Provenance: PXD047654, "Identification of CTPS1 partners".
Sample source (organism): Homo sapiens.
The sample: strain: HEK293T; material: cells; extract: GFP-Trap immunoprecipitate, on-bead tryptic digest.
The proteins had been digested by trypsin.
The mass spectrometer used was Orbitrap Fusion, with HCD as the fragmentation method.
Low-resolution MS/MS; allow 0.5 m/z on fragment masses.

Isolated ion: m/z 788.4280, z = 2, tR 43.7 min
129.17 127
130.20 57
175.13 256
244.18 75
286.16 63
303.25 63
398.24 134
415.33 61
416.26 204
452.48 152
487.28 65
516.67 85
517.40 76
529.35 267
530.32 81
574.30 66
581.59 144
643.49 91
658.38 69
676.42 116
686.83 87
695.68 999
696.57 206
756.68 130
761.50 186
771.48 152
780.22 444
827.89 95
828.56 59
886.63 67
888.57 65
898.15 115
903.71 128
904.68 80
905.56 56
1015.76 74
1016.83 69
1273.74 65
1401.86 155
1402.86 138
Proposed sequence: ADVEEEFLALRKR - 0.99
Modifications: none; Chemical formula: C69H114N20O22; Mass error: -0.1 ppm; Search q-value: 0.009; Protein's organism: Homo sapiens; Neutral mass: 1574.841 Da
Annotation: 175.13 = y(1); 286.16 = b(3); 303.25 = y(2); 398.24 = b(4)-NH3; 415.33 = b(4); 452.48 = y(7)++; 581.59 = y(9)++; 643.49 = y(5); 695.68 = y(11)++; 756.68 = y(6); 886.63 = y(7)-NH3; 903.71 = y(7); 904.68 = y(7) 13C; 1015.76 = y(8)-NH3; 1401.86 = b(12); 1402.86 = b(12) 13C